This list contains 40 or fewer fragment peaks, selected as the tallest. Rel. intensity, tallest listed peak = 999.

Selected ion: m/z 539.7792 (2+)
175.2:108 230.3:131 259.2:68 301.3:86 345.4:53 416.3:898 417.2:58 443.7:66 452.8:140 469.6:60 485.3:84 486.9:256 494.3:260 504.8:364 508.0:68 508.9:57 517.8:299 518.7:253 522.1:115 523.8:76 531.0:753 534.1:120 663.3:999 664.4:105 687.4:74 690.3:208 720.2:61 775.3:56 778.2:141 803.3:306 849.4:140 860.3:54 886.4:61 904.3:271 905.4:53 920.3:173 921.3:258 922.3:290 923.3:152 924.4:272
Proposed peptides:
  (tmt)-ENTLGC(cam)R (more likely than not)
Measured neutral mass: 1077.544 Da
Explained peaks: 175.2 y1 | 504.8 y4 | 720.2 y6 | 687.4 b4 | 904.3 b6 | 886.4 b6-18 | 531.0 parent-18^2 | 905.4 b6 isotope

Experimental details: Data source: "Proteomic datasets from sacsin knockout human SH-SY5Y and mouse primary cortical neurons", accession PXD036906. The sample was prepared from Mus musculus. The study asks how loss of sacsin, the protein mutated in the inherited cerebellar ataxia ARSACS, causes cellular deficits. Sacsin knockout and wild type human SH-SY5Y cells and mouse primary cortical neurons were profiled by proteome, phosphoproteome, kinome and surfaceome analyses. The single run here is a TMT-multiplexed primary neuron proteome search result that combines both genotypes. Protease: trypsin. Fragmentation | CID. The fragment scans are low resolution (about ±0.5 m/z).